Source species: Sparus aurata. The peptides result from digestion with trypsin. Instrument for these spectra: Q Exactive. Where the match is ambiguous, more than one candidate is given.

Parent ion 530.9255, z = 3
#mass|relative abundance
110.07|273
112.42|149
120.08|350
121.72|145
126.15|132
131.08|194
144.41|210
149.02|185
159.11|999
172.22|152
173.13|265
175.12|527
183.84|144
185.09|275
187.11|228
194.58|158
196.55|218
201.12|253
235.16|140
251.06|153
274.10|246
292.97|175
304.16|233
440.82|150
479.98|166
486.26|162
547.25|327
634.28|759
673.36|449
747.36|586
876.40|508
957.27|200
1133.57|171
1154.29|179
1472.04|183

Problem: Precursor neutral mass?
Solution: The calculation (m/z − 1.00728) × 3 returns 1589.755 Da.

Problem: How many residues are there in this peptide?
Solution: It has 14 residues.

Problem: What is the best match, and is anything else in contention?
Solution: SVTEQGLELSNEER - 98%

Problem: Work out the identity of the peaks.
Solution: 159.11 a2, 173.13 int. VT-28, 175.12 y1, 187.11 b2, 201.12 int. VT, 304.16 y2, 547.25 y4, 634.28 y5, 747.36 y6, 876.40 y7

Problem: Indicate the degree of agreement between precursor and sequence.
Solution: Calculation gives m/z 530.9250, hence an error of +0.9 ppm.

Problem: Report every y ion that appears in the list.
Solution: y1, y2, y4, y5, y6 and y7.